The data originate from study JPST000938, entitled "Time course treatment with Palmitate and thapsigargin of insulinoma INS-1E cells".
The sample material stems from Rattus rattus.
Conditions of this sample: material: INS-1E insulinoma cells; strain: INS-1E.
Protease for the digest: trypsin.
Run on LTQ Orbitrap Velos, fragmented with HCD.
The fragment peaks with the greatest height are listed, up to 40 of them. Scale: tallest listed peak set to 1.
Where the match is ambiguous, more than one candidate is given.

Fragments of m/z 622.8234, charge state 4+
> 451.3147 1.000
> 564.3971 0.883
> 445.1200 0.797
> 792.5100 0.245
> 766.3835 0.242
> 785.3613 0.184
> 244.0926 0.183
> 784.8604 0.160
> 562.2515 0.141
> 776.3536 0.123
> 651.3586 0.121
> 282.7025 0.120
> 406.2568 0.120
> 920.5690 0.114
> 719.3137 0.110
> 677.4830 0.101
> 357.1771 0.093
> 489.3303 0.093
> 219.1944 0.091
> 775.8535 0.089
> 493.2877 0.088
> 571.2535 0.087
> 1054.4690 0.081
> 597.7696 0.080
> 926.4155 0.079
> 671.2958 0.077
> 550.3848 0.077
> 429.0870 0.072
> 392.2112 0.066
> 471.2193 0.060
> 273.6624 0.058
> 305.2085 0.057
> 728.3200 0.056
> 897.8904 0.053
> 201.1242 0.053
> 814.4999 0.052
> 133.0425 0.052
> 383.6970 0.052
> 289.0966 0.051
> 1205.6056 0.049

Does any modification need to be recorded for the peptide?
Modified: yes (an iTRAQ 8-plex tag on the N-terminus, carbamidomethylation on C6 and an iTRAQ 8-plex tag on K17).

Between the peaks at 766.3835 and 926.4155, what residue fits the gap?
Difference 160.0320, in line with cysteine (C) with carbamidomethylation (residue mass 160.0306).

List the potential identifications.
(+304.21)-TSASDC(+57.02)QSAENIQDILK(+304.21), very strong, 99%

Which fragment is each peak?
451.31  y1
564.40  y2
282.70  y2^2
677.48  y3
792.51  y4
920.57  y5
406.26  b1
493.29  b2
651.36  b4
766.38  b5
926.42  b6
1054.47  b7
244.09  internal-EN
289.10  internal-C(+57.02)Q
357.18  internal-ENI
471.22  internal-NIQD
133.04  immonium C(cam)
305.21  whole tag

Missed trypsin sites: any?
No site was missed.

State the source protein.
RCG45495, isoform CRA_a (Golga2, A6JU51, Rattus norvegicus), residues 59 to 75.